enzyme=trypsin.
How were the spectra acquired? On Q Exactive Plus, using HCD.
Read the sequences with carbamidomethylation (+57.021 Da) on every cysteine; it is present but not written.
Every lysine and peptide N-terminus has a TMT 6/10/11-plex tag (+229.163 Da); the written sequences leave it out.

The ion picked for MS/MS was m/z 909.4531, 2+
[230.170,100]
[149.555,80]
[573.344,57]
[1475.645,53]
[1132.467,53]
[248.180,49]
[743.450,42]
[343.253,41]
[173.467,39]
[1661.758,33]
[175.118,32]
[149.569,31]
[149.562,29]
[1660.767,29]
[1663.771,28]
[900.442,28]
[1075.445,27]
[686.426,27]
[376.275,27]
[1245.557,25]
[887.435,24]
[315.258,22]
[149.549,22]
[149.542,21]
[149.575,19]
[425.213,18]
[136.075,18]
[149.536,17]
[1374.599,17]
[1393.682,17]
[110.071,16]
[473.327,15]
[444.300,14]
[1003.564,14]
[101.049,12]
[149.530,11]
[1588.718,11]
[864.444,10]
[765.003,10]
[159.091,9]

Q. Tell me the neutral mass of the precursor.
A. 1816.892 Da, the result of (m/z minus 1.00728) times 2.

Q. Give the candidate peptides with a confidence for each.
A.
1) LTELGPYTCEYSR 99%

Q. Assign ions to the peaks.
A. {"Y immonium": 136.075, "y1": 175.118, "intact tag": 230.170, "a1": 315.258, "b1": 343.253, "y3": 425.213, "b2": 444.300, "b3": 573.344, "b4": 686.426, "b5": 743.450, "precursor-H2O^2": 900.442, "b7": 1003.564, "y8": 1075.445, "y9": 1132.467, "y10": 1245.557, "y11": 1374.599, "b10": 1393.682, "y12": 1475.645}

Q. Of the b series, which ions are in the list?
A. b1, b2, b3, b4, b5, b7 and b10.

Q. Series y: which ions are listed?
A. y1, y3, y8, y9, y10, y11 and y12.